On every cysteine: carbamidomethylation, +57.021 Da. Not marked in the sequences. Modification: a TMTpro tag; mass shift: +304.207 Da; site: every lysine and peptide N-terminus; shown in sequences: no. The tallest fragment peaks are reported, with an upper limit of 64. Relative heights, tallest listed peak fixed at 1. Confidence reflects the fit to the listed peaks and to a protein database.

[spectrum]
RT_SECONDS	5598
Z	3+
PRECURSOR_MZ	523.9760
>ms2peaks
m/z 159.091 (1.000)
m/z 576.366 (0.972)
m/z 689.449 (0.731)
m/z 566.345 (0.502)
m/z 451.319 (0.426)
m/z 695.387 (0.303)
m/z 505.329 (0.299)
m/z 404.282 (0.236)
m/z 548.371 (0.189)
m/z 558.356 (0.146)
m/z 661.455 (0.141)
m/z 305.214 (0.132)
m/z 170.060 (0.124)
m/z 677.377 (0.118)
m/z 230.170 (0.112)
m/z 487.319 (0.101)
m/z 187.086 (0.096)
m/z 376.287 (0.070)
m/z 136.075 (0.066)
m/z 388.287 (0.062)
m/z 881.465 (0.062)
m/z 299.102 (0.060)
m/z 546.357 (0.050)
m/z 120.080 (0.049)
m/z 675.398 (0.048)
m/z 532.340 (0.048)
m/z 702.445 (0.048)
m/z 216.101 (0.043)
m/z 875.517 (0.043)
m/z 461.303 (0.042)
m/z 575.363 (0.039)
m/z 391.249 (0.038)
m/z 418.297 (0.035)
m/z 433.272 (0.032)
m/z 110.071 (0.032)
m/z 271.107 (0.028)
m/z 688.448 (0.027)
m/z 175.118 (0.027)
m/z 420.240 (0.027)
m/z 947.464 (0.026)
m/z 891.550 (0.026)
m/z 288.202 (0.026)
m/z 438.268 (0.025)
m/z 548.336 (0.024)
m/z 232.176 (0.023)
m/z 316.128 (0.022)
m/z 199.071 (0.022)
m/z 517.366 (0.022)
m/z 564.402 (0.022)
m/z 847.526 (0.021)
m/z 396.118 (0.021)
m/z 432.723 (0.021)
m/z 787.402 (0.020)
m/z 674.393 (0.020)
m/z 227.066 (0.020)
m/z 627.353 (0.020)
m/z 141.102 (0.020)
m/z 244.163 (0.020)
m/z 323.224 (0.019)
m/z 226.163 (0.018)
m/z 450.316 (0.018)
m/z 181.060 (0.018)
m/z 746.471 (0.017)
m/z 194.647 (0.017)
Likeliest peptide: VTALWEDK (secure, 99%)
PTMs: only the fixed ones
Formula: C60[13C]14H118N12[15N]4O20
Calculated monoisotopic mass: 1568.9059 Da
Precursor mass error: +0.1 ppm
Bonds covered: 7 of 7
Precursor neutral mass: 1568.906 Da
Annotated peaks:
159.091: W immonium
226.163: y1++
305.214: cleaved tag
316.128: internal WE
376.287: a1+
404.282: b1+
432.723: y4-NH3++
451.319: y1+
487.319: b2-H2O+
505.329: b2+
548.336: y2-H2O+
548.371: a3+
558.356: b3-H2O+
566.345: y2+
576.366: b3+
661.455: a4+
677.377: y3-H2O+
689.449: b4+
695.387: y3+
881.465: y4+

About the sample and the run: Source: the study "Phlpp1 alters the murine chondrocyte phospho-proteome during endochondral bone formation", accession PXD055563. organism=Mus musculus. Recorded for this sample: material: chondrocytes; extract: total protein (unenriched); fraction: 11. Proteolytic enzyme: trypsin. The instrument used was Orbitrap Fusion Lumos.